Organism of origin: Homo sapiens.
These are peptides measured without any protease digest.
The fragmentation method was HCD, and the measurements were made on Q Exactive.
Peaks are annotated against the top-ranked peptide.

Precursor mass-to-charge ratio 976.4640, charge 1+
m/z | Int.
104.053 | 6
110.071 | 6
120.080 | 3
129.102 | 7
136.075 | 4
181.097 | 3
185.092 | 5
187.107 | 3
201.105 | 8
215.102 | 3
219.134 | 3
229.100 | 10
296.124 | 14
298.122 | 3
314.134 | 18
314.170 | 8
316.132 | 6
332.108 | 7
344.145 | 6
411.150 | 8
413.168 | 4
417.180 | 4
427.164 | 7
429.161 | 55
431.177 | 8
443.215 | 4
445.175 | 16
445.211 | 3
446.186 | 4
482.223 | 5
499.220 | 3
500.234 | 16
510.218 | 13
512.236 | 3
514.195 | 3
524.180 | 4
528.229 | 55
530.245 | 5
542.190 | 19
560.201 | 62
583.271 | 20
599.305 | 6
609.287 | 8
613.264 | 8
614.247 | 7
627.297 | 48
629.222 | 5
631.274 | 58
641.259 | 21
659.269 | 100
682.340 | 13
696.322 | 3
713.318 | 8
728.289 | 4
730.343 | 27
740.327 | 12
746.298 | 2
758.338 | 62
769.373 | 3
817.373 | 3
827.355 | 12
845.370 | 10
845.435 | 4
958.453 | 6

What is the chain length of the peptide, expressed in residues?
The peptide has 9 residues.

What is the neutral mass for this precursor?
975.457 Da, which is the difference m/z − 1.00728 multiplied by 1.

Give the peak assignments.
{"219.134": "y2 +SL", "229.100": "b2 +MP", "316.132": "b3 +S", "445.175": "b4 +E", "560.201": "b5 +D", "659.269": "b6 +V", "758.338": "b7 +V", "845.370": "b8 +S", "427.164": "b4-18", "542.190": "b5-18", "641.259": "b6-18", "740.327": "b7-18", "827.355": "b8-18", "201.105": "a2", "417.180": "a4", "631.274": "a6", "730.343": "a7", "817.373": "a8", "958.453": "parent-18", "185.092": "internal PS", "187.107": "internal VS", "215.102": "internal DV", "296.124": "internal PSE-18", "314.134": "internal PSE", "314.170": "internal DVV", "332.108": "internal SED", "344.145": "internal EDV", "429.161": "internal PSED", "431.177": "internal SEDV", "443.215": "internal EDVV", "528.229": "internal PSEDV", "627.297": "internal PSEDVV", "104.053": "M immonium"}

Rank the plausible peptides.
MPSEDVVSL
Probability: 99%
Could also be: none

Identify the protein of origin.
Vacuolar protein sorting-associated protein 35 (VPS35, Q96QK1), residues 342 to 350.